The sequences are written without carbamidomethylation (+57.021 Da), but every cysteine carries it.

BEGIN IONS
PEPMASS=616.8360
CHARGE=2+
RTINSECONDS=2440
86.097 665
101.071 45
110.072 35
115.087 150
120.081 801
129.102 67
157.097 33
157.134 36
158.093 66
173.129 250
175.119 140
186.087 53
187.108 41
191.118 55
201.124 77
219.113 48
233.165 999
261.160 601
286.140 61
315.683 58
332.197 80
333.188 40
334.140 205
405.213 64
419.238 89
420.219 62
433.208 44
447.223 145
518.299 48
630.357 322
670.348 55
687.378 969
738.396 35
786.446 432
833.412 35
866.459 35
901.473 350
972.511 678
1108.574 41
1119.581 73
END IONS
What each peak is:
mz,ion
175.119,y1
333.188,y3
420.219,y4
630.357,y6
315.683,y6++
687.378,y7
786.446,y8
901.473,y9
972.511,y10
1119.581,y11
261.160,b2
332.197,b3
447.223,b4
158.093,y1-NH3
670.348,y7-NH3
233.165,a2
129.102,int VG-CO
157.097,int VG
173.129,int LS-CO
191.118,int FA-CO
201.124,int LS
219.113,int FA
286.140,int ADV
334.140,int FAD
433.208,int FADV
86.097,imm. L/I
120.081,imm. F
Plausible peptides:
1. LFADVGPLSSAR (prob. 99%)
Formula: C55H89N15O17; Calculated monoisotopic mass: 1231.6561 Da; Explained intensity: 91%; Cleavages seen: 9 of 11; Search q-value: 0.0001; Measured neutral mass: 1231.657 Da; Order taken from the database: P7-L8, S10-A11

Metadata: The sample originates from Myxococcus xanthus DK 1622. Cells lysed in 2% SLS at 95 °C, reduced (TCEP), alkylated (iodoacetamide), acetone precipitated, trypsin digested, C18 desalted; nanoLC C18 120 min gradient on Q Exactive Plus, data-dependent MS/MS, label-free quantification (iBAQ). Conditions of this sample: strain: DK1622 derivative. Proteolysis was carried out with trypsin.